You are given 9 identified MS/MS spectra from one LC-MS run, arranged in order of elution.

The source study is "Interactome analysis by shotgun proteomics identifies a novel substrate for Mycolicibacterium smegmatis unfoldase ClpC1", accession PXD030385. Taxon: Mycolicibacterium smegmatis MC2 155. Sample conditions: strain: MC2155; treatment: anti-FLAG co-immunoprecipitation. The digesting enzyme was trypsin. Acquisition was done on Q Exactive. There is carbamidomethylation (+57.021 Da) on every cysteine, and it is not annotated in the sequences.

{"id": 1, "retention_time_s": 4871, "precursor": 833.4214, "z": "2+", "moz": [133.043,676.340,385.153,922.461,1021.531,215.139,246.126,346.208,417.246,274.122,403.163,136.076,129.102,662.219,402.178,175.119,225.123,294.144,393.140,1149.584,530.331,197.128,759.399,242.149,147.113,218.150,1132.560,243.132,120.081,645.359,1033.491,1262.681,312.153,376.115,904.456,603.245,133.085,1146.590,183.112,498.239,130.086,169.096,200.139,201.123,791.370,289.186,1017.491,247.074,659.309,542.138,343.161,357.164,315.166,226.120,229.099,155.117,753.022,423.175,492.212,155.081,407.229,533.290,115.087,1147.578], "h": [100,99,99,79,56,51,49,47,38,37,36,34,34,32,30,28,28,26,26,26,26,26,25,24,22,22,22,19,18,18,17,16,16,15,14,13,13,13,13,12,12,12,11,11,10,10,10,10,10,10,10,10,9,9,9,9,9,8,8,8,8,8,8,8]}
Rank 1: ELCLQVYNDLAGAAK with an M+1 precursor (99%)
Calculated mass: 1663.8240 Da
Share of listed intensity explained: 68%
Residues the ladder does not order: E1-L2
Assigned peaks: 147.113 (y1); 218.150 (y2); 289.186 (y3); 346.208 (y4); 417.246 (y5); 530.331 (y6); 645.359 (y7); 759.399 (y8); 922.461 (y9); 1021.531 (y10); 1149.584 (y11); 1262.681 (y12); 243.132 (b2); 403.163 (b3); 129.102 (y1-H2O); 130.086 (y1-NH3); 200.139 (y2-H2O); 201.123 (y2-NH3); 904.456 (y9-H2O); 1132.560 (y11-NH3); 225.123 (b2-H2O); 385.153 (b3-H2O); 498.239 (b4-H2O); 215.139 (a2); 242.149 (int(LQ)); 246.126 (int(LC-CO)); 274.122 (int(LC)); 343.161 (int(NDL)); 393.140 (int(YND)); 402.178 (int(CLQ)); 492.212 (int(VYND)); 133.043 (imm. C(cam)); 136.076 (imm. Y)

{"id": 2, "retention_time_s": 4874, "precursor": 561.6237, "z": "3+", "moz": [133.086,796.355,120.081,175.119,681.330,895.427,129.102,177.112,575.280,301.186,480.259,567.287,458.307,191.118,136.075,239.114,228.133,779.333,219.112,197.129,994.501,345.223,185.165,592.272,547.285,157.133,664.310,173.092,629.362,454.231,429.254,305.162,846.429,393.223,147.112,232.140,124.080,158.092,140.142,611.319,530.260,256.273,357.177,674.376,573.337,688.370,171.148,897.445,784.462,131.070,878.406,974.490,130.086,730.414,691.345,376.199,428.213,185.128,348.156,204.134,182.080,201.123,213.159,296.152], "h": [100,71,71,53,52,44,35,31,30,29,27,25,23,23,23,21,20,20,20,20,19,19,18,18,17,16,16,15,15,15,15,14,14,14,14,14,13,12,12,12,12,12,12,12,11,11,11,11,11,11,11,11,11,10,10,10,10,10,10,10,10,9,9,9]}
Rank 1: FAEAGVIVVDNSSAFR with an M+1 precursor (99%)
Calculated mass: 1680.8471 Da
Share of listed intensity explained: 50%
Protein match: Aspartate-semialdehyde dehydrogenase (asd, A0R5N7)
Residues: 83-98
Residues the ladder does not order: F1-A2, A4-V6, A14-F15
Assigned peaks: 175.119 (y1); 393.223 (y3); 480.259 (y4); 567.287 (y5); 681.330 (y6); 796.355 (y7); 895.427 (y8); 994.501 (y9); 219.112 (b2); 348.156 (b3); 575.280 (b6); 688.370 (b7); 158.092 (y1-NH3); 305.162 (y2-NH3); 376.199 (y3-NH3); 664.310 (y6-NH3); 779.333 (y7-NH3); 878.406 (y8-NH3); 191.118 (a2); 547.285 (a6); 185.165 (int(VI-CO)); 213.159 (int(VI)); 228.133 (int(AGV)); 357.177 (int(EAGV)); 428.213 (int(VVDN)); 120.081 (imm. F)

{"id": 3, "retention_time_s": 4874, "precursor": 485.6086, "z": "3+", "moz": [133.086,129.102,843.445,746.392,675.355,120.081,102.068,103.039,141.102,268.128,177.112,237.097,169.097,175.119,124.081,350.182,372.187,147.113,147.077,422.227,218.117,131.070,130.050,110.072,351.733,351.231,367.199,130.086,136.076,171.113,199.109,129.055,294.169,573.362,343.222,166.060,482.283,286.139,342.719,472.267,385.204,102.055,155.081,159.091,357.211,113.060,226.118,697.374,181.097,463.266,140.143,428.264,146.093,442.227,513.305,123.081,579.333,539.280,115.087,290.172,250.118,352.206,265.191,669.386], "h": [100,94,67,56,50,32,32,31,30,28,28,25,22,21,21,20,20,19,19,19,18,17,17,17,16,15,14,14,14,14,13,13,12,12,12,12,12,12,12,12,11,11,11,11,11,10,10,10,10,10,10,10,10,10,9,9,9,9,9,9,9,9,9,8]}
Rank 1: VKPTSVPAFRPGAQ (99%)
Calculated mass: 1453.8041 Da
Error: -0.1 ppm
Share of listed intensity explained: 30%
Protein match: DNA-binding protein HupB (hup, Q9ZHC5)
Residues: 71-84
Residues the ladder does not order: V1-S5, F9-R10, P11-G12
Assigned peaks: 147.077 (y1); 218.117 (y2); 372.187 (y4); 675.355 (y6); 746.392 (y7); 843.445 (y8); 422.227 (y8²⁺); 513.305 (b5); 130.050 (y1-NH3); 226.118 (int(PGA)); 268.128 (int(PTS-H2O)); 286.139 (int(PTS)); 472.267 (int(PAFR)); 120.081 (imm. F)

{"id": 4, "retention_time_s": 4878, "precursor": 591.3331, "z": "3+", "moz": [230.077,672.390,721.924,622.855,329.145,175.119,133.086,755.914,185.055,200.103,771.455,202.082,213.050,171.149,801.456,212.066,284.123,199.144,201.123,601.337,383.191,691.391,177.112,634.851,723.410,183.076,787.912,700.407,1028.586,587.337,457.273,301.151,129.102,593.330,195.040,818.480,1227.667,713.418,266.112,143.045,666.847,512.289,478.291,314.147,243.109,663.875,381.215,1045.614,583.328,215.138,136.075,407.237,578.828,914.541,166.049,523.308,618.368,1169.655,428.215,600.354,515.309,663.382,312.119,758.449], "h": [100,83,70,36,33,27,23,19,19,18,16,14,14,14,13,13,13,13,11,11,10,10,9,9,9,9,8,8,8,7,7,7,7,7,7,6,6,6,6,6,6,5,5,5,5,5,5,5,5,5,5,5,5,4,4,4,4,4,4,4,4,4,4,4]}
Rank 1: DNVVVAQNLTVSSLRR with an M+1 precursor (99%)
Calculated mass: 1769.9748 Da
Share of listed intensity explained: 71%
Protein match: Translation initiation factor IF-2 (infB, I7FJV9)
Residues: 879-894
Residues the ladder does not order: D1-N2, N8-L9, T10-V11, S12-R15
Assigned peaks: 175.119 (y1); 618.368 (y5); 818.480 (y7); 1045.614 (y9); 523.308 (y9²⁺); 587.337 (y10²⁺); 622.855 (y11²⁺); 672.390 (y12²⁺); 721.924 (y13²⁺); 771.455 (y14²⁺); 230.077 (b2); 329.145 (b3); 428.215 (b4); 600.354 (y5-H2O); 601.337 (y5-NH3); 700.407 (y6-NH3); 801.456 (y7-NH3); 914.541 (y8-NH3); 1028.586 (y9-NH3); 578.828 (y10-NH3²⁺); 1227.667 (y11-NH3); 663.382 (y12-H2O²⁺); 663.875 (y12-NH3²⁺); 212.066 (b2-H2O); 213.050 (b2-NH3); 312.119 (b3-NH3); 202.082 (a2); 301.151 (a3); 171.149 (int(VV-CO)); 199.144 (int(VV)); 200.103 (int(AQ)); 201.123 (int(TV)); 215.138 (int(LT)); 243.109 (int(QN)); 314.147 (int(AQN))

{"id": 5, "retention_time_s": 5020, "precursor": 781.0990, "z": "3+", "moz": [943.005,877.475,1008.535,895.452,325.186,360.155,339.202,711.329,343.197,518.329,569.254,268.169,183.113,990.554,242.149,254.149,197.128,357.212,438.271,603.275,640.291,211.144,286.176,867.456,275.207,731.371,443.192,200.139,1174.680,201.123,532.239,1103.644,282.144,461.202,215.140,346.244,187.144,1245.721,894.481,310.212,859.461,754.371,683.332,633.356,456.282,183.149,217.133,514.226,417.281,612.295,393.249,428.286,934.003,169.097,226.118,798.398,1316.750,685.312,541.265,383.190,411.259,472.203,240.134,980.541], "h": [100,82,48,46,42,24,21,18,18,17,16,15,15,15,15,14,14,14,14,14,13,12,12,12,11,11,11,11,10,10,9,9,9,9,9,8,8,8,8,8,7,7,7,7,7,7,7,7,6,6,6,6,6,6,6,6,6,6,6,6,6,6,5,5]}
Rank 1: AAVTLPPSTGEAAALIPFDTAAKK with an M+1 precursor (99%)
Calculated mass: 2339.2737 Da
Share of listed intensity explained: 64%
Protein match: ATP-dependent protease ATP-binding subunit ClpC2 (MSMEI_2723, I7G7G0)
Residues: 158-181
Residues the ladder does not order: A1-V3, P7-E11, P17-F18
Assigned peaks: 275.207 (y2); 346.244 (y3); 417.281 (y4); 518.329 (y5); 633.356 (y6); 877.475 (y8); 990.554 (y9); 1103.644 (y10); 1174.680 (y11); 1245.721 (y12); 1316.750 (y13); 894.481 (y18²⁺); 943.005 (y19²⁺); 242.149 (b3); 343.197 (b4); 456.282 (b5); 859.461 (y8-H2O); 934.003 (y19-H2O²⁺); 325.186 (b4-H2O); 438.271 (b5-H2O); 428.286 (a5); 183.113 (int(VT-H2O)); 183.149 (int(LP-CO)); 187.144 (int(TL-CO)); 197.128 (int(TL-H2O)); 200.139 (int(AK)); 201.123 (int(VT)); 211.144 (int(LP)); 215.140 (int(TL)); 282.144 (int(PPS)); 360.155 (int(PFD)); 383.190 (int(PPST)); 411.259 (int(VTLP)); 461.202 (int(PFDT)); 472.203 (int(PSTGE)); 532.239 (int(PFDTA)); 569.254 (int(PPSTGE)); 603.275 (int(PFDTAA))

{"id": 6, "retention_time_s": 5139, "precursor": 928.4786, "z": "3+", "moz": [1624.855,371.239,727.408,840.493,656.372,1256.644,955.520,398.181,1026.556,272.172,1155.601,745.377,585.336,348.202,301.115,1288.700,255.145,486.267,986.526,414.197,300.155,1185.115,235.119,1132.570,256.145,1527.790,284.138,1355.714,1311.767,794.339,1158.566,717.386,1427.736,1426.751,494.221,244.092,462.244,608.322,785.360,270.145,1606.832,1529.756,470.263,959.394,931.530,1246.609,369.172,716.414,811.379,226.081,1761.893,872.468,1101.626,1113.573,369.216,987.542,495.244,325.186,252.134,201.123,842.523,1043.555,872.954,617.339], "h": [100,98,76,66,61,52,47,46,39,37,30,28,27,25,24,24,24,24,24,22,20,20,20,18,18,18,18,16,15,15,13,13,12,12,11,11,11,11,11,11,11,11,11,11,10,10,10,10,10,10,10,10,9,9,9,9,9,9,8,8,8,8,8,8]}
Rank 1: IGENPWNPLHPTAVTEADLAAVDVPR with an M+1 precursor (99%)
Calculated mass: 2781.4086 Da
Share of listed intensity explained: 84%
Protein match: Nitroreductase (MSMEI_5022, I7GDL6)
Residues: 76-101
Residues the ladder does not order: I1-E3, P5-W6, P8-L9, P25-R26
Assigned peaks: 272.172 (y2); 371.239 (y3); 486.267 (y4); 585.336 (y5); 656.372 (y6); 727.408 (y7); 840.493 (y8); 955.520 (y9); 1026.556 (y10); 1155.601 (y11); 1256.644 (y12); 1355.714 (y13); 1426.751 (y14); 1527.790 (y15); 1624.855 (y16); 1761.893 (y17); 986.526 (y19²⁺); 1043.555 (y20²⁺); 1185.115 (y22²⁺); 300.155 (b3); 414.197 (b4); 811.379 (b7); 1158.566 (b10); 255.145 (y2-NH3); 1606.832 (y16-H2O); 872.954 (y17-NH3²⁺); 494.221 (b5-NH3); 794.339 (b7-NH3); 201.123 (int(VT)); 226.081 (int(EN-H2O)); 235.119 (int(HP)); 244.092 (int(EN)); 252.134 (int(PTA-H2O)); 256.145 (int(PW-CO)); 270.145 (int(PTA)); 284.138 (int(PW)); 301.115 (int(GEN)); 325.186 (int(NPL)); 348.202 (int(PLH)); 398.181 (int(NPW)); 462.244 (int(NPLH)); 470.263 (int(PTAVT)); 608.322 (int(PWNPL)); 617.339 (int(PLHPTA)); 745.377 (int(PWNPLH))

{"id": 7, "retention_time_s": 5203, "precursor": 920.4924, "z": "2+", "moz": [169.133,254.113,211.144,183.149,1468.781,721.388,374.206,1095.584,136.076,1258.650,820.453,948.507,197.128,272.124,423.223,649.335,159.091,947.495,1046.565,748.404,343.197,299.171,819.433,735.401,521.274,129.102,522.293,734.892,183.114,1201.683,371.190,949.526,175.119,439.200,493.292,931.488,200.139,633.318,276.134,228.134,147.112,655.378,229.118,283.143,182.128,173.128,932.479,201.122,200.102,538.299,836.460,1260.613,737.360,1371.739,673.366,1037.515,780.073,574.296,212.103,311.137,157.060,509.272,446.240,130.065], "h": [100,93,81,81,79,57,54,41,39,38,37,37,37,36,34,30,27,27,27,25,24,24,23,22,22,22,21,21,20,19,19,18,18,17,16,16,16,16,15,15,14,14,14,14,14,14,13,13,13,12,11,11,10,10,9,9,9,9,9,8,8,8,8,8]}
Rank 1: SSPVPLYFQVAQVFEK with an M+1 precursor (99%)
Calculated mass: 1837.9614 Da
Share of listed intensity explained: 52%
Protein match: GntR-family transcriptional regulator (MSMEI_4541, I7FHZ3)
Residues: 12-27
Residues the ladder does not order: S1-P3, A11-Q12, F14-E15
Assigned peaks: 147.112 (y1); 423.223 (y3); 522.293 (y4); 721.388 (y6); 820.453 (y7); 948.507 (y8); 1095.584 (y9); 1258.650 (y10); 1371.739 (y11); 1468.781 (y12); 734.892 (y12²⁺); 272.124 (b3); 371.190 (b4); 129.102 (y1-H2O); 633.318 (y5-NH3); 931.488 (y8-NH3); 157.060 (b2-H2O); 254.113 (b3-H2O); 343.197 (a4); 299.171 (int(QVA)); 374.206 (int(PLY)); 439.200 (int(YFQ)); 446.240 (int(FQVA)); 521.274 (int(PLYF)); 649.335 (int(PLYFQ)); 748.404 (int(PLYFQV)); 136.076 (imm. Y)

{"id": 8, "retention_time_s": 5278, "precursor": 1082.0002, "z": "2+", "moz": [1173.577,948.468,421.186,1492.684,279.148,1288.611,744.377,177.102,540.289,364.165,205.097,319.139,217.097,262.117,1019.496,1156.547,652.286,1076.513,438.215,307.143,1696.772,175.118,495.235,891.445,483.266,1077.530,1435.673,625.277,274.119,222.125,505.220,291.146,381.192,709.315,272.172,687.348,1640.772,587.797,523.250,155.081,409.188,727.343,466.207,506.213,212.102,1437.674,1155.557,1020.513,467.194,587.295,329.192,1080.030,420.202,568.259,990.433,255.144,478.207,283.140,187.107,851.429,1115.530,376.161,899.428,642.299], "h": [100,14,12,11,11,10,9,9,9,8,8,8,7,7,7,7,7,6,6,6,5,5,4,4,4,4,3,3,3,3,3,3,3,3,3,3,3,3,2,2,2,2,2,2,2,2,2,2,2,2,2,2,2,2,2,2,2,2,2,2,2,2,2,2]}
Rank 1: GFGGFGFGFDPGAGFGFGPGGPR with an M+1 precursor (99%)
Calculated mass: 2160.9806 Da
Share of listed intensity explained: 73%
Residues the ladder does not order: G1-F2, G6-F7, P19-G20
Assigned peaks: 175.118 (y1); 272.172 (y2); 329.192 (y3); 483.266 (y5); 540.289 (y6); 687.348 (y7); 744.377 (y8); 891.445 (y9); 948.468 (y10); 1019.496 (y11); 1076.513 (y12); 1173.577 (y13); 587.295 (y13²⁺); 1288.611 (y14); 1435.673 (y15); 1492.684 (y16); 1696.772 (y18); 205.097 (b2); 262.117 (b3); 319.139 (b4); 466.207 (b5); 255.144 (y2-NH3); 727.343 (y8-NH3); 1156.547 (y13-NH3); 505.220 (b6-H2O); 652.286 (b7-H2O); 709.315 (b8-H2O); 177.102 (a2); 291.146 (a4); 438.215 (a5); 155.081 (int(PG)); 212.102 (int(GPG)); 283.140 (int(PGAG)); 409.188 (int(FGGF)); 467.194 (int(FGFD)); 587.797 (y13²⁺+i)

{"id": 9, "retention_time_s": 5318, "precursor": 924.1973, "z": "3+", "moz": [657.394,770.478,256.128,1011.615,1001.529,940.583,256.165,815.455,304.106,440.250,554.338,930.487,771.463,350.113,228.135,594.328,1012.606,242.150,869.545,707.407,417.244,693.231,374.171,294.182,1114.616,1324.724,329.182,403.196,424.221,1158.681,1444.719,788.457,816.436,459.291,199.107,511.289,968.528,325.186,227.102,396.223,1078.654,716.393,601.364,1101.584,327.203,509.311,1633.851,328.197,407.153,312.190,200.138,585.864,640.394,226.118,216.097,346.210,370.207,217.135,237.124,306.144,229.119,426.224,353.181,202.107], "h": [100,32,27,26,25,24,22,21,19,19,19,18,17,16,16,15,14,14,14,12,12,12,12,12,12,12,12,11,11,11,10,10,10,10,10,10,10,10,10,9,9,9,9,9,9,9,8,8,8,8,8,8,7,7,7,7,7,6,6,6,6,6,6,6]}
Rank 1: ALAANLGLKPEFVQSAFAAVIPTLQAK with an M+2 precursor (90%)
Calculated mass: 2767.5636 Da
Share of listed intensity explained: 49%
Residues the ladder does not order: A1-A3, N5-L6, G7-A16, P22-T23, Q25-K27
Assigned peaks: 346.210 (y3); 459.291 (y4); 657.394 (y6); 770.478 (y7); 869.545 (y8); 940.583 (y9); 1011.615 (y10); 1158.681 (y11); 256.165 (b3); 327.203 (b4); 554.338 (b6); 200.138 (y2-H2O); 328.197 (y3-H2O); 329.182 (y3-NH3); 424.221 (b5-NH3); 594.328 (b7-NH3); 707.407 (b8-NH3); 242.150 (int(AAV)); 294.182 (int(IPT-H2O)); 306.144 (int(SAF)); 312.190 (int(IPT)); 370.207 (int(LAAN)); 374.171 (int(PEF)); 440.250 (int(PTLQ)); 511.289 (int(PTLQA))